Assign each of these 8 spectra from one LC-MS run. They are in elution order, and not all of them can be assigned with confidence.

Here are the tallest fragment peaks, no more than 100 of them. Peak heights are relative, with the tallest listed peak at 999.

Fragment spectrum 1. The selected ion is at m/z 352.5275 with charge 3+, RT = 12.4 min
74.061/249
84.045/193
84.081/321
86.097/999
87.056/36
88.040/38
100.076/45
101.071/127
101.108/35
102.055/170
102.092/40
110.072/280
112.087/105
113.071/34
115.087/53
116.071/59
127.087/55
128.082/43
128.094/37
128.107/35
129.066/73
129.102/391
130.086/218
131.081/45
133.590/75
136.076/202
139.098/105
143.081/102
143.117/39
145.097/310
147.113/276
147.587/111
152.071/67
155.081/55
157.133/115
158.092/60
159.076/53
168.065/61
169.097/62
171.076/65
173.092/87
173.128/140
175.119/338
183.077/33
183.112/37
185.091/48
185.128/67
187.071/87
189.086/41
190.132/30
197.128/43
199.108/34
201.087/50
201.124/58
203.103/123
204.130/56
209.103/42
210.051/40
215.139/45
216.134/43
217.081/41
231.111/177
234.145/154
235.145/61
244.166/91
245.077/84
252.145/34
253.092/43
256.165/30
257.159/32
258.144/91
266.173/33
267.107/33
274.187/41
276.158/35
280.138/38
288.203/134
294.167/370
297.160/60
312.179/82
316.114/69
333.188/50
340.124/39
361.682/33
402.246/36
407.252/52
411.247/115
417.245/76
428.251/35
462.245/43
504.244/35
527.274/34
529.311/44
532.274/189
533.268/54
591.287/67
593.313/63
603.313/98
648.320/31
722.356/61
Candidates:
* RHIADEVSK as its M+1 isotope, probability 95%
Molecular formula: C44H75N15O15
Matched intensity: 46%
From protein: 26S proteasome non-ATPase regulatory subunit 14 (rpn-11, O76577)
Observed mass: 1054.561 Da (M+1 peak)
Residues the ladder does not order: R1-H2, A4-D5
Fragment ions:
74.061: y1++
84.045: imm E-H2O
84.081: imm K-NH3
86.097: imm L/I
88.040: imm D
101.108: imm K
102.055: imm E
110.072: imm H
112.087: imm R-NH3
129.102: y1-H2O
130.086: y1-NH3
147.113: y1
147.587: b2++
204.130: b3++
216.134: y2-H2O
234.145: y2
266.173: a2
276.158: b2-H2O
280.138: y5-H2O++
294.167: b2
297.160: b5++
316.114: int. ADE
361.682: b6++
407.252: b3
593.313: b5
648.320: y6
722.356: b6

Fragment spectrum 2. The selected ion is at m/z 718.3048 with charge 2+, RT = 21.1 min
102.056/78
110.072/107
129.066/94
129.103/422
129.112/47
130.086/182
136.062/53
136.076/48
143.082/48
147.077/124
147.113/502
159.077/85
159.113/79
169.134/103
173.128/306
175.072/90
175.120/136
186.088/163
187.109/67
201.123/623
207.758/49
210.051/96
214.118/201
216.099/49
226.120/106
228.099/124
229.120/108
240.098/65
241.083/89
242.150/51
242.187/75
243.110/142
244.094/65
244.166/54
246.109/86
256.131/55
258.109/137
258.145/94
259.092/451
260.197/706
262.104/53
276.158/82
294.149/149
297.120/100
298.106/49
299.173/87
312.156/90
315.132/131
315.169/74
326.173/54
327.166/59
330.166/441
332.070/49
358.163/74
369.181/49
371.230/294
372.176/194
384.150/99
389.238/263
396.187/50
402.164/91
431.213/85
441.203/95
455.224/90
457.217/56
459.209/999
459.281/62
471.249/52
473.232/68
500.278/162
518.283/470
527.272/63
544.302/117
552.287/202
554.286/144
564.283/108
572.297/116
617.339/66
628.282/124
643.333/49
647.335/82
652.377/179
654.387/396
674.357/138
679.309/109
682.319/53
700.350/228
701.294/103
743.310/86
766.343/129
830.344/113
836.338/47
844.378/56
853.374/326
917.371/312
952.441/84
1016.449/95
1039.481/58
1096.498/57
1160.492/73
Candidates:
* SSTGSVSSN[+0.9840]GNYM[+15.9949]K, probability 99%
Molecular formula: C56H90N16O26S
Precursor mass error: +1.2 ppm
Matched intensity: 25%
From protein: CUB-like domain-containing protein (CELE_F35E12.10, O02362)
Observed mass: 1434.595 Da
Residues the ladder does not order: G4-S5, G10-N11
Fragment ions:
129.103: y1-H2O
130.086: y1-NH3
136.076: imm Y
147.077: a2
147.113: y1
175.072: b2
258.109: b3-H2O
294.149: y2
315.132: b4-H2O
402.164: b5-H2O
457.217: y3
564.283: y5-CH4SO
628.282: y5
679.309: y6-CH4SO
743.310: y6
766.343: y7-CH4SO
830.344: y7
853.374: y8-CH4SO
917.371: y8
952.441: y9-CH4SO
1016.449: y9
1039.481: y10-CH4SO
1096.498: y11-CH4SO
1160.492: y11

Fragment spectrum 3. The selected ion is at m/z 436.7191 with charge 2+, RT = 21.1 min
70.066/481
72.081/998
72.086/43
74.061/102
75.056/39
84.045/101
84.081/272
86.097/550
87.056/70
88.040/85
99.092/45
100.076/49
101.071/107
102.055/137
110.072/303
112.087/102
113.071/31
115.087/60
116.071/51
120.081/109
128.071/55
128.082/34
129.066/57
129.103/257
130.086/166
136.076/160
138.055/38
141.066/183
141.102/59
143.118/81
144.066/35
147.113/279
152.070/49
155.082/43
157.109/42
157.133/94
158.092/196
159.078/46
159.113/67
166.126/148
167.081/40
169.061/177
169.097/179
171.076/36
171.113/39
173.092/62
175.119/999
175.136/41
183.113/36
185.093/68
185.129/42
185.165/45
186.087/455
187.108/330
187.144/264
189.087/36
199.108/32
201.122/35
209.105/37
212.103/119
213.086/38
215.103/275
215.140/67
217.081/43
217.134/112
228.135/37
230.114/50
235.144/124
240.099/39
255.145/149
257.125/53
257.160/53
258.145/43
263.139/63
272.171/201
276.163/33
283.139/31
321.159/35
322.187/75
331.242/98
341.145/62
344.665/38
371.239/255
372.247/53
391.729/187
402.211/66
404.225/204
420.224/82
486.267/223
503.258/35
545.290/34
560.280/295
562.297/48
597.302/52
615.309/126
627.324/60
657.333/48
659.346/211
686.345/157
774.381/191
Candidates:
* ANAEDVPR as its M+1 isotope, probability 99%
Molecular formula: C35H58N12O14
Matched intensity: 39%
From protein: Protein bicaudal D homolog (bicd-1, V6CJ04)
Observed mass: 871.424 Da (M+1 peak)
Residues the ladder does not order: A1-N2
Fragment ions:
70.066: imm P
72.081: imm V
84.045: imm E-H2O
87.056: imm N
88.040: imm D
102.055: imm E
112.087: imm R-NH3
157.109: y1-H2O
158.092: a2
169.061: b2-NH3
175.119: y1
186.087: b2
240.099: b3-NH3
255.145: y2-NH3
257.125: b3
272.171: y2
371.239: y3
486.267: y4
597.302: y5-H2O
615.309: y5
686.345: y6

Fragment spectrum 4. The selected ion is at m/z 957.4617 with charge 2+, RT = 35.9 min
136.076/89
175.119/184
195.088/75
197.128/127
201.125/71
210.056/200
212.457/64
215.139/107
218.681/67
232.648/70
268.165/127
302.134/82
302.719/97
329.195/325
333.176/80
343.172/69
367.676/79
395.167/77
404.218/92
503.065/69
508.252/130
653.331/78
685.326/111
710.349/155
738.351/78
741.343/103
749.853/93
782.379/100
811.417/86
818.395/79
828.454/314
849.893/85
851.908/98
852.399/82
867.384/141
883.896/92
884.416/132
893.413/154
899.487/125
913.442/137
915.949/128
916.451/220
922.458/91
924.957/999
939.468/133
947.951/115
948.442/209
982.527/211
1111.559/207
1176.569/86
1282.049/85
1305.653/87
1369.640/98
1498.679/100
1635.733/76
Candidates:
* LTAEEGHEM[+15.9949]APLREGEK as its M+1 isotope, probability 98%
Molecular formula: C79H129N23O30S
Matched intensity: 53%
From protein: Uncharacterized transporter slc-17.2 (C38C10.2, Q03567)
Observed mass: 1912.909 Da (M+1 peak)
Residues the ladder does not order: L1-T2, A3-E4, G6-H7, P11-E14, G15-E16
Fragment ions:
197.128: b2-H2O
215.139: b2
268.165: b3-H2O
302.134: int. TAE
333.176: y3
343.172: int. REG
653.331: y12-CH4SO++
685.326: y12++
710.349: a7
738.351: b7
741.343: y13-NH3++
749.853: y13++
811.417: y7-NH3
828.454: y7
849.893: y15++
867.384: b8
883.896: b16++
899.487: y8
924.957: precursor-CH4SO++
947.951: precursor-H2O++
948.442: precursor-NH3++
982.527: y9-CH4SO
1305.653: y12-CH4SO
1369.640: y12
1498.679: y13

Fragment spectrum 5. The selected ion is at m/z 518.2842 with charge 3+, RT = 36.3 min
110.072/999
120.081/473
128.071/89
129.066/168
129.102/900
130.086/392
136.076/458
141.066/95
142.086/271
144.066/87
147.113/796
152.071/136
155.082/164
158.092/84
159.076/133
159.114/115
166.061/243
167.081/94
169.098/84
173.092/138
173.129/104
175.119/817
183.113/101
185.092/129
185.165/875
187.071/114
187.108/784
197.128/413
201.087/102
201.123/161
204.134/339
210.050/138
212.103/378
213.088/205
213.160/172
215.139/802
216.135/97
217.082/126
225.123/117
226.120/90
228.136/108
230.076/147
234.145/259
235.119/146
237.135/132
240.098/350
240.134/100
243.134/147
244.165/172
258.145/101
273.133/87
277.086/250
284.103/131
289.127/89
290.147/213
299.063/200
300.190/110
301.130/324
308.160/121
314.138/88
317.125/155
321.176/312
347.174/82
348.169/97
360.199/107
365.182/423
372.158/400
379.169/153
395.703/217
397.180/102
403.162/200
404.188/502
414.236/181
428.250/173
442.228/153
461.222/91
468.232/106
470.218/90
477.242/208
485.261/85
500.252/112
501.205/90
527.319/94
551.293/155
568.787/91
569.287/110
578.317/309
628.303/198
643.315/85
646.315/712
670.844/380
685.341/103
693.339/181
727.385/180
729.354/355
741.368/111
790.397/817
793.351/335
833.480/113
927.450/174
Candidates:
* VLK[+58.0055]QVHPDTGVSSK, probability 75%
Observed mass: 1551.831 Da
Fragment ions:
110.072: imm H
129.102: y1-H2O
130.086: y1-NH3
147.113: y1
185.165: a2
213.160: b2
216.135: y2-H2O
234.145: y2
240.134: int. TGV-H2O
258.145: int. TGV
314.138: int. PDT
321.176: y3
347.174: y7++
395.703: y8++
414.236: int. K[+58.0055]QV
428.250: int. LK[+58.0055]Q
485.261: y13+++
527.319: b4
551.293: int. K[+58.0055]QVH
568.787: y11-H2O++
569.287: y11-NH3++
578.317: y6
670.844: y12++
693.339: y7
727.385: y13++
790.397: y8
927.450: y9

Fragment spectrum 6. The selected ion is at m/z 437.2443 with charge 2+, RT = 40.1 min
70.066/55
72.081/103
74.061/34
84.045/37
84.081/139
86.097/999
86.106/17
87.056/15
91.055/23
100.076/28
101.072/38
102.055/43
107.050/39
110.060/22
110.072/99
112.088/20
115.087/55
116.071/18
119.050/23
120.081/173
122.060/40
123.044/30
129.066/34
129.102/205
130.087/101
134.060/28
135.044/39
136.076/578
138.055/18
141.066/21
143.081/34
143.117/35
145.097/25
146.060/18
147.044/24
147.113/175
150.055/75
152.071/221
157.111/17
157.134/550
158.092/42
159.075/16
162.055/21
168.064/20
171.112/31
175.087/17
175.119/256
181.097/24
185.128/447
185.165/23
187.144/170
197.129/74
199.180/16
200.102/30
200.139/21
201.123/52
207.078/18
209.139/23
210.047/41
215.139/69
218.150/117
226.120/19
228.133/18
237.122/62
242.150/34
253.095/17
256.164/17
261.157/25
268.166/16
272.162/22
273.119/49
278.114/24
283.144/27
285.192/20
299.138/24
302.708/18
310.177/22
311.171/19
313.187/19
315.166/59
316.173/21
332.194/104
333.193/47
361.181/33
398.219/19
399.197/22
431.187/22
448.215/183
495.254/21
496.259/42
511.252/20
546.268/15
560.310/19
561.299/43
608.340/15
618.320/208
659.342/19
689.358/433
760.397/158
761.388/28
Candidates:
* LAAGLSADR, probability 99%
Molecular formula: C36H64N12O13
Precursor mass error: +2.8 ppm
Matched intensity: 50%
From protein: Secreted protein (CELE_Y37D8A.19, Q9XWU9)
Observed mass: 872.474 Da
Residues the ladder does not order: A7-D8
Fragment ions:
86.097: imm L/I
101.072: int. AG-CO
112.088: imm R-NH3
115.087: int. AA-CO
129.066: int. AG
141.066: int. SA-H2O
143.081: int. AA
143.117: int. GL-CO
157.134: a2
158.092: y1-NH3
159.075: int. SA
171.112: int. GL
175.119: y1
185.128: b2
200.102: int. AAG
201.123: int. LS
242.150: int. AGL
256.164: b3
272.162: int. LSA
273.119: y2-NH3
285.192: a4
313.187: b4
361.181: y3
431.187: y4-NH3
448.215: y4
561.299: y5
618.320: y6
689.358: y7
760.397: y8

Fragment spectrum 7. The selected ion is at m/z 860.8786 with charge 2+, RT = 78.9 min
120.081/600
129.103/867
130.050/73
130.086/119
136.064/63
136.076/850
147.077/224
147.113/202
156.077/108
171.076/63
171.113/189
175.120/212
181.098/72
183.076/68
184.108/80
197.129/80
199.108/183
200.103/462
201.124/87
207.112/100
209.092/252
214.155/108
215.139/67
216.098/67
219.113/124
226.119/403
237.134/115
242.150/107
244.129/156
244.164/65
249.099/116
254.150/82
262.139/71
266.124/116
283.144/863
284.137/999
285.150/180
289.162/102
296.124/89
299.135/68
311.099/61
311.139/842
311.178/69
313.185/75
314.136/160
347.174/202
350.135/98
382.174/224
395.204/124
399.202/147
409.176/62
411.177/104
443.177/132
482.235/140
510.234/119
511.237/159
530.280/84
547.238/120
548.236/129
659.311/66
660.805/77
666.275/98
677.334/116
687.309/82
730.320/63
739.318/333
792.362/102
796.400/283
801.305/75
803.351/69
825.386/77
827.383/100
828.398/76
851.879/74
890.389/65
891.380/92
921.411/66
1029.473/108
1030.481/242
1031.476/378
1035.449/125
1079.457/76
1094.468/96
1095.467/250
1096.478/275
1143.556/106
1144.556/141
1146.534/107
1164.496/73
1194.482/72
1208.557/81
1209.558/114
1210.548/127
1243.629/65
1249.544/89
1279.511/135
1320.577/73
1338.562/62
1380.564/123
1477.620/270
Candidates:
* DKPTDENEDFFVHQ, probability 99%
Molecular formula: C75H105N19O28
Precursor mass error: +2.9 ppm
Matched intensity: 28%
From protein: CSD domain-containing protein (cey-4, G5EDV3)
Observed mass: 1719.743 Da
Residues the ladder does not order: none
Fragment ions:
120.081: imm F
130.050: y1-NH3
147.077: y1
226.119: b2-H2O
244.129: b2
266.124: y2-H2O
284.137: y2
296.124: int. PTD-H2O
313.185: a3
314.136: int. PTD
443.177: int. PTDE
530.280: y4
677.334: y5
730.320: y12-H2O++
739.318: y12++
792.362: y6
803.351: y13++
851.879: precursor-H2O++
921.411: y7
1035.449: y8
1164.496: y9
1279.511: y10
1338.562: b11
1380.564: y11
1477.620: y12

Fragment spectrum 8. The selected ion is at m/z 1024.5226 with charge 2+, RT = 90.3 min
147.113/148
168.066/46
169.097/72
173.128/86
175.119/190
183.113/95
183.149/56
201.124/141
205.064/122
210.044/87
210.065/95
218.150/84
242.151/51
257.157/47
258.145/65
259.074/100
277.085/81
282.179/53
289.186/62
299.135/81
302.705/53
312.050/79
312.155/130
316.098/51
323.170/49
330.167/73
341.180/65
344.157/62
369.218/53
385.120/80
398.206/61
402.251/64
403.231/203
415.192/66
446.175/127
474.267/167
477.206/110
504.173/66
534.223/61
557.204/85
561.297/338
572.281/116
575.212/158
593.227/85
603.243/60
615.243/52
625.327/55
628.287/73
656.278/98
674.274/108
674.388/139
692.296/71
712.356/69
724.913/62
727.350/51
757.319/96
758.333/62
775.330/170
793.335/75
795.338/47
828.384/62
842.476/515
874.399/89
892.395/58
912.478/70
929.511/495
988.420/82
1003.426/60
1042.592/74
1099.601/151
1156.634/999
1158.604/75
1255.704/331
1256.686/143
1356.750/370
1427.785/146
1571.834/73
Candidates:
* VTEM[+15.9949]GSATVGGISPALSANAAK, probability 99%
Molecular formula: C85H146N24O32S
Precursor mass error: +2.5 ppm
Matched intensity: 66%
From protein: Intermediate filament protein ifb-1 (ifb-1, Q19289)
Observed mass: 2047.031 Da
Residues the ladder does not order: V1-T2, P14-A15
Fragment ions:
147.113: y1
169.097: int. PA
173.128: a2
183.113: b2-H2O
201.124: b2
205.064: int. M[+15.9949]G
218.150: y2
258.145: int. TVG
259.074: int. EM[+15.9949]-H2O
277.085: int. EM[+15.9949]
289.186: y3
312.155: b3-H2O
330.167: b3
344.157: int. SANA
403.231: y4
474.267: y5
477.206: b4
534.223: b5
561.297: y6
603.243: b6-H2O
674.274: b7-H2O
674.388: y7
692.296: b7
775.330: b8-H2O
793.335: b8
842.476: y9
874.399: b9-H2O
912.478: y10-NH3
929.511: y10
1042.592: y11
1099.601: y12
1156.634: y13
1255.704: y14
1356.750: y15
1427.785: y16
1571.834: y18

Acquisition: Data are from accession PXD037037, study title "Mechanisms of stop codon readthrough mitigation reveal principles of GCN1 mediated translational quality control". Organisms in this study: Caenorhabditis elegans and Homo sapiens. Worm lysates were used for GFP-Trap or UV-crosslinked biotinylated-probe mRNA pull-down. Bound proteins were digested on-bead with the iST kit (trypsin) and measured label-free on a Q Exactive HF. Protease: trypsin. Spectra were recorded on Q Exactive HF using HCD fragmentation.